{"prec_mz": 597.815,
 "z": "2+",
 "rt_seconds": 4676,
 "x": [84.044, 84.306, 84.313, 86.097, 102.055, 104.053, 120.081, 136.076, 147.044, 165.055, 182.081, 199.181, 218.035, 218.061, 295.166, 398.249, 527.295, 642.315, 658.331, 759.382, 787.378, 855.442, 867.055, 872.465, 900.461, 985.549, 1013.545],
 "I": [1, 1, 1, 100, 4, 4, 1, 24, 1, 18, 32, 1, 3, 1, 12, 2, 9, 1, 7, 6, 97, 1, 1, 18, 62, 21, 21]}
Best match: RLQEMEILY, 0.99
Theoretical neutral mass: 1193.6114 Da | Explained intensity: 93% | Backbone bonds with an ion: 6 of 8 | From protein: Kinesin-like protein KIF1B (KIF1B, O60333) | Protein positions: 681-689 | Precursor neutral mass: 1193.615 Da
Fragment assignments:
84.044  Imm-E-H2O
86.097  Imm-L/I
102.055  Imm-E
104.053  Imm-M
136.076  Imm-Y
182.081  y1+
295.166  y2+
398.249  b3+
527.295  b4+
658.331  b5+
759.382  a6+
787.378  b6+
872.465  a7+
900.461  b7+
985.549  a8+
1013.545  b8+

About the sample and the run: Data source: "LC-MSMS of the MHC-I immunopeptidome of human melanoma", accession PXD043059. Sample from Homo sapiens. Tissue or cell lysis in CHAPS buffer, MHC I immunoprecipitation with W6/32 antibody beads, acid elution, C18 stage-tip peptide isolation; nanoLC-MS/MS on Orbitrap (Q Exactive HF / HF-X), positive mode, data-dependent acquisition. Sample conditions: extract: MHC class I immunoprecipitated peptides. The peptides went into the measurement without being digested by a protease.